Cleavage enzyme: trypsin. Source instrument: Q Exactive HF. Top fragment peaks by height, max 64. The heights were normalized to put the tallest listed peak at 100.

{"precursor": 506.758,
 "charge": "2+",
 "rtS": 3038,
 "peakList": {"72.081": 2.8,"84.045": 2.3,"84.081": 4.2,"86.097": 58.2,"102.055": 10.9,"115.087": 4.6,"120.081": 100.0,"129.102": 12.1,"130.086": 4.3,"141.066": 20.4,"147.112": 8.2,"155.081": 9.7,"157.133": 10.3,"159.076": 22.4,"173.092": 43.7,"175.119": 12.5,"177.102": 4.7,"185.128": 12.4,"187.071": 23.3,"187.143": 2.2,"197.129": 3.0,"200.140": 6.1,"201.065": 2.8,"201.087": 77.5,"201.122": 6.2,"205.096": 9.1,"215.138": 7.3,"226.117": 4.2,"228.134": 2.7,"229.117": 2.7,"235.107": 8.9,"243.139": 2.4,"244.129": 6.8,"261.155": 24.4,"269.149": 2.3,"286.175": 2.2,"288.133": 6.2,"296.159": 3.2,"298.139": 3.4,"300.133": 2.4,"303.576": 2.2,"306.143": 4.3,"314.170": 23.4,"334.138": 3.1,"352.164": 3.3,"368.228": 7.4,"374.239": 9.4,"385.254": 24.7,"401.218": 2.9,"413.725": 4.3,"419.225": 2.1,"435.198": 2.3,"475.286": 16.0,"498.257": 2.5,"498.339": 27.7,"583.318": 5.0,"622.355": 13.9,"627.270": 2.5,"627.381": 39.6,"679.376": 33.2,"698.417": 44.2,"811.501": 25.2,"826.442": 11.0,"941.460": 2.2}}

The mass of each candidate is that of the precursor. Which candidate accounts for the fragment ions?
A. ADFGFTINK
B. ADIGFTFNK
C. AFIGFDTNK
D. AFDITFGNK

Answer: A
Match counts for b and y ions: 10 for A, 6 for B, 3 for C and 5 for D.

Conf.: near certain
Peaks accounted for: {"147.112": "y1", "261.155": "y2", "374.239": "y3", "475.286": "y4", "622.355": "y5", "679.376": "y6", "826.442": "y7", "413.725": "y7^2+", "187.071": "b2", "334.138": "b3", "129.102": "y1-H2O", "130.086": "y1-NH3", "244.129": "y2-NH3", "159.076": "a2", "306.143": "a3", "352.164": "int. FGF", "419.225": "int. GFTI", "84.081": "immonium K-NH3", "86.097": "immonium L/I", "120.081": "immonium F"}
Another precursor seems to contribute: AELAELPLR [z=2] - y1 175.119, b2 201.087, b3 314.170, y3 385.254, y4 498.339, y5 627.381, y6 698.417, y7 811.501